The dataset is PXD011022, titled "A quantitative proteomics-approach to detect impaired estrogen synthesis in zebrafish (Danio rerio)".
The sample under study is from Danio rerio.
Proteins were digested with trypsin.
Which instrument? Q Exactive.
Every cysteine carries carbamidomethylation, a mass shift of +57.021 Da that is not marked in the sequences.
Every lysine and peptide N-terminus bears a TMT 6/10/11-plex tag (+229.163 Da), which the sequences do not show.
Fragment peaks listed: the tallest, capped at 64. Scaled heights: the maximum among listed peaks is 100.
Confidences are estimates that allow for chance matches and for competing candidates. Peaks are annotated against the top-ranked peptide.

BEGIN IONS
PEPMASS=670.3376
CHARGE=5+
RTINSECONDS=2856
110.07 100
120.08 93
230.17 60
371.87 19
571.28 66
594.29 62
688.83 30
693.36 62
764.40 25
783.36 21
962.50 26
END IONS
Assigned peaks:
571.28 → y4
783.36 → y6 +PD
594.29 → b3 +FGC
693.36 → b4 +V
764.40 → b5 +A
962.50 → b7 +PT
688.83 → b10²⁺ +HYN
110.07 → imm(H)
120.08 → imm(F)
230.17 → tag ion
ID: FGCVAPTHYNVVFDNSGLKPDHMQR 0.90
Theoretical neutral mass: 3346.6745 Da
Precursor error: -6.8 ppm
Intensity explained: 97%
Backbone bonds with an ion: 7 of 24
Protein match: Piwi-like protein 1 (piwil1, Q8UVX0)
Stretches of unproven order: F1-C3, P6-T7, H8-N10, V11-K19, P20-D21, H22-R25